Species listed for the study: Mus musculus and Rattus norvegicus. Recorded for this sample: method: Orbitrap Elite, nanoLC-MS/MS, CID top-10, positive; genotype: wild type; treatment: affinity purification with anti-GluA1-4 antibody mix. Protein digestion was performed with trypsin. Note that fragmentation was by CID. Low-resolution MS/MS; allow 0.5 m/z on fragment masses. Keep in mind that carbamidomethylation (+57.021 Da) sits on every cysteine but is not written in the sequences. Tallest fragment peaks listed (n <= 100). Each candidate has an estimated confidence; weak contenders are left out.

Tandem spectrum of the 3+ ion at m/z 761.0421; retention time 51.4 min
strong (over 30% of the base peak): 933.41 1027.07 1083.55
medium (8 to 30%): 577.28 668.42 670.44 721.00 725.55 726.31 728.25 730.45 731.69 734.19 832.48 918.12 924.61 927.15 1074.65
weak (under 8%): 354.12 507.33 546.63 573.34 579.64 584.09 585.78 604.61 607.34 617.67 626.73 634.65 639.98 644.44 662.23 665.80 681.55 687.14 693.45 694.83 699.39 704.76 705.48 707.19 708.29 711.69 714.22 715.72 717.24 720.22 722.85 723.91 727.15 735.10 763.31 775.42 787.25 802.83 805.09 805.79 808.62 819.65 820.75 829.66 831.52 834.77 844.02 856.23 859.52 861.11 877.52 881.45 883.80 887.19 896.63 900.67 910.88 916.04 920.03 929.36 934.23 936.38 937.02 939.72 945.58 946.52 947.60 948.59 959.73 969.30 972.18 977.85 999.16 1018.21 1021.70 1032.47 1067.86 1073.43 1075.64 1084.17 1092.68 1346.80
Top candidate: TLLTPSGPEPGAQAEGTDKSDLP
Assignment confidence: firm, 99%
Mods: none; Formula: C97H157N25O38; Share of listed intensity explained: 33%
Ions assigned: b7 670.44 | b15++ 725.55 | y7 775.42 | y8 832.48 | y19-H2O++ 918.12 | y19++ 927.15 | b21++ 1027.07 | b22-H2O++ 1074.65 | b22++ 1083.55